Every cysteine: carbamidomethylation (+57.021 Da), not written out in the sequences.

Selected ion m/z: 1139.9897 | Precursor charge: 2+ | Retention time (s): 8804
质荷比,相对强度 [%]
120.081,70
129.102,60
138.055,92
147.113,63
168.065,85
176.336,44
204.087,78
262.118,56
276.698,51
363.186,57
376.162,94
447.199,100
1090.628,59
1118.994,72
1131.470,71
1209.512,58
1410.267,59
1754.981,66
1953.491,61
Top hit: (+43.01)-AFNAETFTFHADM(+15.99)CTLSEK (prob. 40%)
Ion assignments: 120.081 is immonium F, 129.102 is y1-18, 147.113 is y1, 262.118 is b2, 363.186 is y3, 376.162 is b3, 447.199 is b4, 1131.470 is p-17(2+)

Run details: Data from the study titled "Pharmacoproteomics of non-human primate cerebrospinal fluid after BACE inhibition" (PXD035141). The sample comes from Macaca mulatta. Sample details: material: cerebrospinal fluid. Peptides were produced with trypsin as the protease. Fragmentation: HCD; instrument: Q Exactive.